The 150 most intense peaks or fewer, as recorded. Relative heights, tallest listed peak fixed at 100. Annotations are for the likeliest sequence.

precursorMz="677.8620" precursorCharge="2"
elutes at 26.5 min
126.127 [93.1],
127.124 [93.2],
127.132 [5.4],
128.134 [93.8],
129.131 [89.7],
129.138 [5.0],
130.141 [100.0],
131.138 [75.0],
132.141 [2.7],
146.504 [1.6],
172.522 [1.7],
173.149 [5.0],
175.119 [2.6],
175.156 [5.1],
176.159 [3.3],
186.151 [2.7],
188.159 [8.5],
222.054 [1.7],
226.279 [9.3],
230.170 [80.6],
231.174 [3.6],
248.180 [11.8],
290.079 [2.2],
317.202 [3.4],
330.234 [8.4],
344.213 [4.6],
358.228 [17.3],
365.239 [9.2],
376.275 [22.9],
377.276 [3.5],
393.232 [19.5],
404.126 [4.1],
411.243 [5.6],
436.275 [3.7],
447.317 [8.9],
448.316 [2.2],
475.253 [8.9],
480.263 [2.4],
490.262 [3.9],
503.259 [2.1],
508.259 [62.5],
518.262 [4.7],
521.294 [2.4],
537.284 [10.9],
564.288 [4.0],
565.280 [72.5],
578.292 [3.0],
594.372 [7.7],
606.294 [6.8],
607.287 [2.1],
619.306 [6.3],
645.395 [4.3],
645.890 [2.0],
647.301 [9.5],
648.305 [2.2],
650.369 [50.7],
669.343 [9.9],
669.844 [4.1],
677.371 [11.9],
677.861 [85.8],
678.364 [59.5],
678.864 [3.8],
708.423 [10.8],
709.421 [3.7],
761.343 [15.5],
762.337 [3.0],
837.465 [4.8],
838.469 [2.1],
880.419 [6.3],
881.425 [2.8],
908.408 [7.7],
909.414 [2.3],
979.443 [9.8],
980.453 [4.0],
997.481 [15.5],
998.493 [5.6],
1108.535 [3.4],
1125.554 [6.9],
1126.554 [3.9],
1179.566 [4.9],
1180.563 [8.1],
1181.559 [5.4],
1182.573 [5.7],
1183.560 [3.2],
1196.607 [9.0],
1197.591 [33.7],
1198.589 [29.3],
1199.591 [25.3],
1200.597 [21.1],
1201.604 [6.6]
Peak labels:
376.275 → y(1)
447.317 → y(2)
594.372 → y(3)
708.423 → y(4)
837.465 → y(5)
997.481 → y(6)
358.228 → b(1)
518.262 → b(2)
647.301 → b(3)
761.343 → b(4)
908.408 → b(5)
979.443 → b(6)
330.234 → a(1)
490.262 → a(2)
619.306 → a(3)
880.419 → a(5)
669.343 → p-NH3++
677.861 → p++
404.126 → int. C(cam)EN
230.170 → cleaved tag
126.127 → reporter
127.124 → reporter
127.132 → reporter
128.134 → reporter
129.131 → reporter
129.138 → reporter
130.141 → reporter
131.138 → reporter
132.141 → reporter isotope
231.174 → cleaved tag isotope
377.276 → y(1) isotope
648.305 → b(3) isotope
669.844 → p-NH3++ isotope
678.364 → p++ isotope
678.864 → p++ 2nd isotope
709.421 → y(4) isotope
838.469 → y(5) isotope
881.425 → a(5) isotope
909.414 → b(5) isotope
980.453 → b(6) isotope
998.493 → y(6) isotope
Rank 1: (tmt)-QC(cam)ENFAK(tmt) (99%)
Modified residues: a TMT 6/10/11-plex tag on the N-terminus, carbamidomethylation on C2 and a TMT 6/10/11-plex tag on K7
Organism: Homo sapiens

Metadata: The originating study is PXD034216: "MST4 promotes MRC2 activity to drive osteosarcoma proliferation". Taxonomy: Homo sapiens. Sample conditions: strain: SaOS-2; material: osteosarcoma cells; tmt mix: MST4 overexpression and empty vector control, three replicates each. Protease for the digest: trypsin. Measured on Orbitrap Fusion (HCD).